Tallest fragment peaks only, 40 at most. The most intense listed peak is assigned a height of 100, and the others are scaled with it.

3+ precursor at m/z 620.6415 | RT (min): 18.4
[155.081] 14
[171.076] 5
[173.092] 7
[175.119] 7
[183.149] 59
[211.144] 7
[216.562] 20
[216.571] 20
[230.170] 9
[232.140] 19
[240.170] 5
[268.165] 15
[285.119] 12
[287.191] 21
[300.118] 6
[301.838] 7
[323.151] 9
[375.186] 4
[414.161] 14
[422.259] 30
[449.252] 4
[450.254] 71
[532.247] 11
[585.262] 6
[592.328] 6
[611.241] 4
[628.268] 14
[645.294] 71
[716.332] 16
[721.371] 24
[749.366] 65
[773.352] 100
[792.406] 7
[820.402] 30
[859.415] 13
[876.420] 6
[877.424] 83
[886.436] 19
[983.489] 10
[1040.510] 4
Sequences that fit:
* [TMT6plex]-GYP[Oxidation]GEAGPIGAP[Oxidation]GNEGR, probability 0.70
* something else, probability 0.30
Labelled peaks:
[155.081] 14 GP internal
[171.076] 5 P[Oxidation]G internal
[173.092] 7 ?
[175.119] 7 y1
[183.149] 59 PI-CO internal
[211.144] 7 PI internal
[216.562] 20 ?
[216.571] 20 ?
[230.170] 9 cleaved tag
[232.140] 19 y2
[240.170] 5 ?
[268.165] 15 GPI internal
[285.119] 12 P[Oxidation]GN internal
[287.191] 21 b1
[300.118] 6 P[Oxidation]GE internal
[301.838] 7 ?
[323.151] 9 y6^2+
[375.186] 4 ?
[414.161] 14 P[Oxidation]GNE internal
[422.259] 30 a2
[449.252] 4 ?
[450.254] 71 b2
[532.247] 11 y5
[585.262] 6 ?
[592.328] 6 ?
[611.241] 4 ?
[628.268] 14 y6-NH3
[645.294] 71 y6
[716.332] 16 y7
[721.371] 24 a5
[749.366] 65 b5
[773.352] 100 y8
[792.406] 7 a6
[820.402] 30 b6
[859.415] 13 b7-H2O
[876.420] 6 ?
[877.424] 83 b7
[886.436] 19 y9
[983.489] 10 y10
[1040.510] 4 y11

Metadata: The specimen is from Haliotis discus hannai. Sample conditions: run type: fraction series; material: cerebral ganglion; time of day: 00:00 (group D) and 12:00 (group L) mixed in TMT set. Proteins were subjected to digestion with trypsin. Recorded with HCD fragmentation (instrument: LTQ FT).